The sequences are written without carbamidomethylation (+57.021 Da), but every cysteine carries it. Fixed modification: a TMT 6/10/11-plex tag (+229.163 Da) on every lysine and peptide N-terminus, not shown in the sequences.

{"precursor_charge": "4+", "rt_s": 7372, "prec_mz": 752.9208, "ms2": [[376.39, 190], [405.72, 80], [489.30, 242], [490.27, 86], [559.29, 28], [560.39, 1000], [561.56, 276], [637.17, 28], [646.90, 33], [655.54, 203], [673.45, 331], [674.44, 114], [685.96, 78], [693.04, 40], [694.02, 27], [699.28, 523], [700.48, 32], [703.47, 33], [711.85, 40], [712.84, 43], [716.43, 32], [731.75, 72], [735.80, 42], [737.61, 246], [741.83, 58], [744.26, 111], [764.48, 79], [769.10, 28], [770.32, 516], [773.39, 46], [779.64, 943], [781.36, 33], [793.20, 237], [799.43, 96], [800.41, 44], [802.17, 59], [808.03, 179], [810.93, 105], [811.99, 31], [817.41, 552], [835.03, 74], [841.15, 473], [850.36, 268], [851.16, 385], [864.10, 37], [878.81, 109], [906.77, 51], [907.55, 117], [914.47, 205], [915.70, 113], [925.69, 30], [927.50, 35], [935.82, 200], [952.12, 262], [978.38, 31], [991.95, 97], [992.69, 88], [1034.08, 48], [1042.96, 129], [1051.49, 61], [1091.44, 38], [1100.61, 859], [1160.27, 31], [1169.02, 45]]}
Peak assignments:
- 376.39: y(1) +K
- 489.30: y(2) +L
- 560.39: y(3) +A
- 673.45: y(4) +I
- 405.72: y(5)++ +H
- 925.69: y(6) +D
- 712.84: y(11)++
- 770.32: y(12)++ +D
- 699.28: y(15)+++ +VKV
- 737.61: y(16)+++ +D
- 799.43: b(4)
- 914.47: b(5) +D
- 685.96: b(7)++ +VK
- 793.20: b(9)++ +VD
- 850.36: b(10)++ +D
- 935.82: b(12)++ +IG
- 991.95: b(13)++ +L
- 1042.96: b(14)++ +T
- 779.64: b(16)+++ +DH
- 817.41: b(17)+++ +I
- 841.15: b(18)+++ +A
- 878.81: b(19)+++ +L
- 781.36: b(4)-H2O
- 655.54: y(10)++ or y(4)-H2O
- 490.27: y(2) 13C
- 561.56: y(3) 13C
- 674.44: y(4) 13C
- 800.41: b(4) 13C
Proposed peptides:
  W(+3.99)TYDDVKVDDIGLTDHIALK (probable)
Modifications: oxidation to kynurenine on W1
Chemical formula: C128[13C]12H221N28[15N]3O41
Bonds covered: 14 of 19
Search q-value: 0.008
Source protein: 40S ribosomal protein S5-2 (PAPYR_2054, A0ABQ8UT22)
Organism: Paratrimastix pyriformis
Observed mass: 3007.654 Da
Order taken from the database: W1-D4, V6-K7, I11-G12

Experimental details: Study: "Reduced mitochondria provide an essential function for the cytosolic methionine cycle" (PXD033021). Sample origin: Paratrimastix pyriformis. Digestion: trypsin. How were the spectra acquired? On Orbitrap Fusion, using CID. Fragments were measured at unit resolution, so match them within 0.5 m/z.